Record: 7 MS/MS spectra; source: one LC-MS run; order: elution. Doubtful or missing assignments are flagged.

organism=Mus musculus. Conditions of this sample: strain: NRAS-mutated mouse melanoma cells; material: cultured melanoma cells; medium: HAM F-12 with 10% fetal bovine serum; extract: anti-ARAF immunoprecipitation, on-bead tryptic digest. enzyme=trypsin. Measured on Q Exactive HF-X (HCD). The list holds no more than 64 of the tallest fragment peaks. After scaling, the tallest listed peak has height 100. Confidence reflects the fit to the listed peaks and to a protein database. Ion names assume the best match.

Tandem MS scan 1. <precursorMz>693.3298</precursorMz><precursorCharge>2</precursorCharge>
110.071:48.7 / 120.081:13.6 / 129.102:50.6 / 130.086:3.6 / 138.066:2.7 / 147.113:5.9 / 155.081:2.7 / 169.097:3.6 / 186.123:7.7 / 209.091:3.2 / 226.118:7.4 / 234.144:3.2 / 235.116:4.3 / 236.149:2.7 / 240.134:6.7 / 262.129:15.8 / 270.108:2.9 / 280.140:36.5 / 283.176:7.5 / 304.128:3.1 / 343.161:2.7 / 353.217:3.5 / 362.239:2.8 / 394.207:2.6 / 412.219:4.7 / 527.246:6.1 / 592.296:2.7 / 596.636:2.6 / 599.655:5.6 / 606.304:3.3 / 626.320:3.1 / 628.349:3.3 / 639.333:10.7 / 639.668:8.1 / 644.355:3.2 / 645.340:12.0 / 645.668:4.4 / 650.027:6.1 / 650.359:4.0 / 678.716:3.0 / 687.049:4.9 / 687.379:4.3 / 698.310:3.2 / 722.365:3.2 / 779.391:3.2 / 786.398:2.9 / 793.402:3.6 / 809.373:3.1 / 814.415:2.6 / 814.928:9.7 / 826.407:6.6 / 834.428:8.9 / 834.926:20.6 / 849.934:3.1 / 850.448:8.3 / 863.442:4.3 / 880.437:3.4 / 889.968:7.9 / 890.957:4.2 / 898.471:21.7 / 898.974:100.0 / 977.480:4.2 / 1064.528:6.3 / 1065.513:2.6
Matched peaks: y(1) +K 147.11, y(2) +S 234.14, y(3) +K 362.24, y(8) 863.44, y(9) +N 977.48, y(10) +S 1064.53, y(11)++ +F 606.30, y(1)-H2O 129.10, y(1)-NH3 130.09, y(6)-H2O 687.38, b(3)-H2O 304.13, immonium F 120.08
Candidate: SSFSNSADDIKSK (90%)
Mass error: -1.4 ppm
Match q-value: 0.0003
Protein match: Chromobox protein homolog 5 (Cbx5, Q61686)
Protein positions: 92-104

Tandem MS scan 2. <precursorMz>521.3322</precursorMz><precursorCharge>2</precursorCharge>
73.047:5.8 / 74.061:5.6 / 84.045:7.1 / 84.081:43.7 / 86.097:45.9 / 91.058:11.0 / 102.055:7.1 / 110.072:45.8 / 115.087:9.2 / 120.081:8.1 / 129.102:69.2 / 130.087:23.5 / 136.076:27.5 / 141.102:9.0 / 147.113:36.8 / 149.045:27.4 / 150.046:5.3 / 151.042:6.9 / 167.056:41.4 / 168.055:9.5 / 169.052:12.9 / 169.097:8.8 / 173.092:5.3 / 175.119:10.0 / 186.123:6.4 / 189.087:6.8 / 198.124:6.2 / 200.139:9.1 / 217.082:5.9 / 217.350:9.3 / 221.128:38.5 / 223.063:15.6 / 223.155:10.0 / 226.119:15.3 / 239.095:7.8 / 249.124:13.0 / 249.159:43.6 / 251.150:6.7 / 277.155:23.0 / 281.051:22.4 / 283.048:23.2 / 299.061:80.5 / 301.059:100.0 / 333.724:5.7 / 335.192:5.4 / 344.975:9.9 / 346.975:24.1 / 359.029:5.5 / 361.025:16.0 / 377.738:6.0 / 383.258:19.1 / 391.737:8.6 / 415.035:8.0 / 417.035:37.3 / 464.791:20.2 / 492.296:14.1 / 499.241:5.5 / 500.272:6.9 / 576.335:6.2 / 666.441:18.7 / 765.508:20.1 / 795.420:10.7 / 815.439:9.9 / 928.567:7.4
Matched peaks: y(1) +K 147.11, y(5) 666.44, y(5)++ 333.72, y(6) +V 765.51, y(6)++ 383.26, y(7) +Y 928.57, y(7)++ 464.79, b(2) +IY 277.16, b(5)++ +VHR 335.19, b(6)++ +L 391.74, y(1)-H2O 129.10, y(1)-NH3 130.09, a(2) 249.16, immonium K-NH3 84.08, immonium L/I 86.10, immonium H 110.07, immonium Y 136.08
Candidate: IYVHRLIK (99%)
Mass error: +0.3 ppm
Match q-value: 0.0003
Protein match: Succinyl-CoA:3-ketoacid coenzyme A transferase 1, mitochondrial (Oxct1, Q9D0K2)
Protein positions: 264-271

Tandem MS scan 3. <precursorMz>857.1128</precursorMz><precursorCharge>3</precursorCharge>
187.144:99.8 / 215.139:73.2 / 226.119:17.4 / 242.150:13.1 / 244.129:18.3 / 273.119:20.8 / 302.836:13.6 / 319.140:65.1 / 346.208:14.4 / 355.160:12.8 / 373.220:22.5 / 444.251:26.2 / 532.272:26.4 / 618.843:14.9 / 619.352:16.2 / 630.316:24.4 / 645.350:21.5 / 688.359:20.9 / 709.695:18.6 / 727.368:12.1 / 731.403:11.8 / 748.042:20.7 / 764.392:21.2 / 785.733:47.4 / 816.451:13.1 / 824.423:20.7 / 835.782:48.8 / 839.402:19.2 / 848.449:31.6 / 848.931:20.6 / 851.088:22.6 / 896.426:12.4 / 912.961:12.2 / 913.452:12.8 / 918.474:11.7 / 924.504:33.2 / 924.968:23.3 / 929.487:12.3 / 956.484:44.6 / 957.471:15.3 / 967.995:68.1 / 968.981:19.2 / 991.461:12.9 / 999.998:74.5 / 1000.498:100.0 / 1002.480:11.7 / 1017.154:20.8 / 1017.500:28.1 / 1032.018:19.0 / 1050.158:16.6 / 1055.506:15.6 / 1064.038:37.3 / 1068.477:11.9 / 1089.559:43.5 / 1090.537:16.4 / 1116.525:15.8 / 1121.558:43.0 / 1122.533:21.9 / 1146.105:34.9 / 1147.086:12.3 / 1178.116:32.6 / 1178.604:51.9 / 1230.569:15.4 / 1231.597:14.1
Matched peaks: y(15)++ 848.45, y(16)++ +E 912.96, y(17)++ +S 956.48, y(18)++ +S 1000.00, y(19)++ +K 1064.04, y(20)++ +D 1121.56, y(20)+++ 748.04, y(21)++ +I 1178.12, y(21)+++ 785.73, b(2) +TI 215.14, y(18)-CH4SO++ 968.00, y(20)-CH4SO++ 1089.56, y(21)-CH4SO++ 1146.11, a(2) 187.14, precursor-CH4SO+++ 835.78, y(18)++ iso1 1000.50
Candidate: TIIDKSSEM(ox)GIENVILGMPHRGR (55%); TIIDKSSEMGIENVILGM(ox)PHRGR (35%)
Protein match: 2-oxoglutarate dehydrogenase-like, mitochondrial (Ogdhl, E9Q7L0)
Protein positions: 298-320

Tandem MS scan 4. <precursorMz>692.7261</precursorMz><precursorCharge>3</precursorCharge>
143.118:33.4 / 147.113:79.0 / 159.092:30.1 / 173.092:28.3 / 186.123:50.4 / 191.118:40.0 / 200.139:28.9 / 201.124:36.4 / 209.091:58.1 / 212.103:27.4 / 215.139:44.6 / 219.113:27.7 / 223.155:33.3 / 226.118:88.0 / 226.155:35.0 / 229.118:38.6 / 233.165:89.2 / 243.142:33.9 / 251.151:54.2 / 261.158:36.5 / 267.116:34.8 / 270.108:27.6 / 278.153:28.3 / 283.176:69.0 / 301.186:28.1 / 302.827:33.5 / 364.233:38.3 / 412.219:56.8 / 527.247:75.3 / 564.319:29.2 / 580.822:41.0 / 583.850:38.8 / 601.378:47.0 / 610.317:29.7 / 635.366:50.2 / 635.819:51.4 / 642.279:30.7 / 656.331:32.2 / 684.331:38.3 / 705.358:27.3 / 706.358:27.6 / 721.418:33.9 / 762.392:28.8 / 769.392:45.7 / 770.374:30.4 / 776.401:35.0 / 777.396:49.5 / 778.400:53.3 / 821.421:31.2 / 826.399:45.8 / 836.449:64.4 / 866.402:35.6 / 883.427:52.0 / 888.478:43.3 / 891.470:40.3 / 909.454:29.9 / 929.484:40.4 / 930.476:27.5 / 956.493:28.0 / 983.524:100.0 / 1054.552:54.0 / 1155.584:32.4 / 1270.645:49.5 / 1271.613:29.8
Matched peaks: y(1) +K 147.11, y(2) +M 278.15, y(5) +PLL 601.38, y(5)++ 301.19, b(2) +KG 186.12, b(7) 778.40, b(8) +I 891.47
Candidate: KGLAFNM(ox)IEVDKLPLLMK (90%)
Mass error: +2.0 ppm
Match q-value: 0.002
Protein match: ATP-dependent RNA helicase DDX25 (Ddx25, Q9QY15)
Protein positions: 442-459

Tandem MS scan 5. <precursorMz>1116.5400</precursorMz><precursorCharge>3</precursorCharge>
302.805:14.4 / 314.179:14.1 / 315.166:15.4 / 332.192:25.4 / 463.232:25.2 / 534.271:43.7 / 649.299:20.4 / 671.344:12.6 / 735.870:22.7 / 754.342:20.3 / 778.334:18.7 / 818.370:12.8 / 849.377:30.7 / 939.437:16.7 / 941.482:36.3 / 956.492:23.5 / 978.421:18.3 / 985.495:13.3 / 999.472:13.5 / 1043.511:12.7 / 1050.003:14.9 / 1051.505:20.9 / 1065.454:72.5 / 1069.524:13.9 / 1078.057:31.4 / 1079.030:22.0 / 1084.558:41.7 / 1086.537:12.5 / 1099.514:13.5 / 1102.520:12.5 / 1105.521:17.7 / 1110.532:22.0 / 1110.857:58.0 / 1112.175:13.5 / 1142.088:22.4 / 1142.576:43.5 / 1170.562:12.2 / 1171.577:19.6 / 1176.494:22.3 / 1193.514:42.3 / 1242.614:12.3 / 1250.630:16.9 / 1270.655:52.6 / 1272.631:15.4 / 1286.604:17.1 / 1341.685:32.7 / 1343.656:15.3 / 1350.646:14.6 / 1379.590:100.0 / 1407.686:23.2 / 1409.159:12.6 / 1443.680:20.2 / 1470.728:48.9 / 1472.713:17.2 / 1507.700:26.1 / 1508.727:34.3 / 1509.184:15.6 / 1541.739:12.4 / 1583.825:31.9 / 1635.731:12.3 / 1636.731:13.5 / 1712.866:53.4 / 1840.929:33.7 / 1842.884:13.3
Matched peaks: y(3) +QGK 332.19, y(4) +M 463.23, y(5) +A 534.27, y(6) +D 649.30, y(7) +E 778.33, y(8) +A 849.38, y(9) +E 978.42, y(10) +S 1065.45, y(11) +Q 1193.51, y(12) +W 1379.59, y(13) +K 1507.70, y(13)++ 754.34, y(14) +Q 1635.73, y(14)++ 818.37, y(16)++ +LE 939.44, b(8) 956.49, b(9) +Q 1084.56, b(10) +S 1171.58, b(11) +V 1270.66, b(12) +A 1341.69, b(12)++ 671.34, b(13) +E 1470.73, b(13)++ 735.87, b(14) +L 1583.83, b(15) +E 1712.87, b(16) +Q 1840.93, b(18)++ +KW 1078.06, b(19)++ +Q 1142.09, b(24)++ 1407.69, b(26)++ +AM 1508.73, y(3)-NH3 315.17, y(11)-NH3 1176.49, b(18)-NH3++ 1069.52, precursor-H2O+++ 1110.53, precursor-NH3+++ 1110.86, y(14) iso1 1636.73
Candidate: LNAMERQLQSVAELEQKWQSEAEDAMQGK (99%)
Mass error: +1.8 ppm
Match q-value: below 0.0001
Protein match: HECT domain E3 ubiquitin protein ligase 4 (Hectd4, E9Q2E4)
Protein positions: 1374-1402

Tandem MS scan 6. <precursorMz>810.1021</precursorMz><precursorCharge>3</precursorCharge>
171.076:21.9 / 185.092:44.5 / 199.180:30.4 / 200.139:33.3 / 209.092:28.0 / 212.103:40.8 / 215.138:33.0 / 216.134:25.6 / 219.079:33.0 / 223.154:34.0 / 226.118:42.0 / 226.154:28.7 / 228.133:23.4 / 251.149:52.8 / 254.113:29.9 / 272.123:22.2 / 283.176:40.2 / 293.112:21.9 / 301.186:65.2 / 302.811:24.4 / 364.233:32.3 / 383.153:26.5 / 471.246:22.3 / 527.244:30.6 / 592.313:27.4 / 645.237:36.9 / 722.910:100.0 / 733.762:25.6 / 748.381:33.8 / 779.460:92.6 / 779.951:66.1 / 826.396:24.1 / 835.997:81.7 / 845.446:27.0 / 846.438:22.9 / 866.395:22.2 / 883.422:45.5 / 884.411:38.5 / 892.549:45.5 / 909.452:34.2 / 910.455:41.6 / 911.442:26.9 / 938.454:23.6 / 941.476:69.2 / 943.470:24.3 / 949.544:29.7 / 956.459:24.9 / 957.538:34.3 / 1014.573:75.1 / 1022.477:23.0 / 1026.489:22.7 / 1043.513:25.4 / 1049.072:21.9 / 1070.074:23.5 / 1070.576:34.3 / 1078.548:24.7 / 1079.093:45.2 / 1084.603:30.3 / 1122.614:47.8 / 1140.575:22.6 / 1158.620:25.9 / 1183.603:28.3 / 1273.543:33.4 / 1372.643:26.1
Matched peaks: y(12)++ 722.91, y(13)++ +L 779.46, y(14)++ +L 836.00, y(15)++ +L 892.55, y(17)++ +DE 1014.57, y(18)++ +E 1079.09, y(19)++ +S 1122.61, b(2) +(ac)-AA 185.09, b(3) +S 272.12, b(6) +EDE 645.24, b(15)++ 845.45, y(18)-H2O++ 1070.07, y(18)-NH3++ 1070.58, b(3)-H2O 254.11, b(4)-H2O 383.15, internal DELL 471.25
Candidate: (ac)-AASEDELLLPRLPELFETSKK (90%)
Mass error: -2.2 ppm
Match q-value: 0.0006
Protein match: Immunoglobulin-binding protein 1 (Igbp1, Q61249)
Protein positions: 2-22

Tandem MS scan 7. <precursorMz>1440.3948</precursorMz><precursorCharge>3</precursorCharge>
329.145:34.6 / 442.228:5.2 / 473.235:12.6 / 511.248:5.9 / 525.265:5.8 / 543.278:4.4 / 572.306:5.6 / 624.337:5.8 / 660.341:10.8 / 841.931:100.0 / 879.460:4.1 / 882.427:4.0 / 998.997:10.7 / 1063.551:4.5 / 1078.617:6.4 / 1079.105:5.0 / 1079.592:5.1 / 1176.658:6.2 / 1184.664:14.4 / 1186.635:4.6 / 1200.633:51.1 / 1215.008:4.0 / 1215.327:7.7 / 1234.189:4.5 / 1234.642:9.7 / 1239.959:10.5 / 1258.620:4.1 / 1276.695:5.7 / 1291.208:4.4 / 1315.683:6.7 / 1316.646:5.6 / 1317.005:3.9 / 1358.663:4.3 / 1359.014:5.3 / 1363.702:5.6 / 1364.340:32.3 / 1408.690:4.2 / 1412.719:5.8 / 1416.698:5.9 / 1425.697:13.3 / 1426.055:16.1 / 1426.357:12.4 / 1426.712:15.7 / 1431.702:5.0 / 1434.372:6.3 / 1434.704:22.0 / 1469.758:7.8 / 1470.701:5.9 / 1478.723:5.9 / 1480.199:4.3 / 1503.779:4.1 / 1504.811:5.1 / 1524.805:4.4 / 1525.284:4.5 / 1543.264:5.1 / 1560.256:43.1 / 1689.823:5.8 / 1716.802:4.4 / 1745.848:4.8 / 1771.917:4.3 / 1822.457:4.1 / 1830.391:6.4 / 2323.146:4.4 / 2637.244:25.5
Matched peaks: y(8) 660.34, y(13) 1200.63, y(14) +D 1315.68, y(15) +P 1412.72, y(16) +G 1469.76, y(18)++ +GR 841.93, y(21)++ +AQD 999.00, y(29)++ 1478.72, y(30)++ +E 1543.26, y(33)++ +IYE 1745.85, y(38)+++ 1364.34, b(4) 473.24, b(19) 2323.15, b(22) +AQD 2637.24, b(24)++ +GR 1425.70, b(27)++ +GPD 1560.26, b(32)++ 1830.39, b(24)-H2O++ 1416.70, precursor-H2O+++ 1434.37, precursor-NH3+++ 1434.70, internal EAQ 329.15, internal PDNAL 511.25
Candidate: VEFPEARIYEETLNILLYEAQDGRGPDNALLEATGGAAGR (90%)
Mass error: +2.8 ppm
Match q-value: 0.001
Protein match: BTB/POZ domain-containing adapter for CUL3-mediated RhoA degradation protein 3 (Kctd10, Q922M3)
Protein positions: 242-281